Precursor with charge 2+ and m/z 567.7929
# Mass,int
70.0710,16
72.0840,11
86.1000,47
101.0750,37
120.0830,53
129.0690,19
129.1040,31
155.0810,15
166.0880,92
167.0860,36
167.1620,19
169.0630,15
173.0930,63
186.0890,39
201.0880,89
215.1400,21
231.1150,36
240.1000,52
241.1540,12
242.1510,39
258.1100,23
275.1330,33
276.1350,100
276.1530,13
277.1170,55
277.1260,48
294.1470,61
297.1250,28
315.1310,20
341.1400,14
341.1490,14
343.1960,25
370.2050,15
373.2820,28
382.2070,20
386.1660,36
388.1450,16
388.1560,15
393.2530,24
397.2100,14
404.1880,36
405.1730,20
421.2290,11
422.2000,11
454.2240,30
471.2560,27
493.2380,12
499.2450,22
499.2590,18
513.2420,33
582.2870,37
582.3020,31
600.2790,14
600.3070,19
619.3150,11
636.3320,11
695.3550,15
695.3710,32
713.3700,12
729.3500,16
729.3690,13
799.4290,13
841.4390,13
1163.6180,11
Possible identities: {"AEGQLTLQQF": "99%"}
Chemical formula: C50H79N13O17
Precursor mass error: -0.4 ppm
Backbone bonds with an ion: 8 of 9
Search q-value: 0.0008
From protein: CXXC-type zinc finger protein 5 (CXXC5, Q7LFL8)
Position in protein: 156-165
Taxon: Homo sapiens
Residues whose order the peaks leave open: A1-E2
Ions assigned:
120.0830 → imm(F)
166.0880 → y1
173.0930 → a2
201.0880 → b2
240.1000 → b3-H2O
258.1100 → b3
276.1350 → y2-H2O
277.1170 → y2-NH3
294.1470 → y2
315.1310 → internal EGQ
343.1960 → internal QLT
370.2050 → internal LQQ
386.1660 → b4
405.1730 → y3-NH3
422.2000 → y3
471.2560 → a5
499.2450 → b5
582.2870 → b6-H2O
600.3070 → b6
619.3150 → y5-NH3
636.3320 → y5
695.3710 → b7-H2O
713.3700 → b7
841.4390 → b8

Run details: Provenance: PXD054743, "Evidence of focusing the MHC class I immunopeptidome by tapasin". Species sampled: Homo sapiens. Sample details: strain: LCL 721.220; material: B-lymphoblast cell line; genotype: HLA-B*44:02 with tapasin; extract: MHC class I immunoaffinity purified peptides, acid eluted; fraction: 8. A protease was not used on the sample before the peptides were measured. Data were collected on TripleTOF 5600.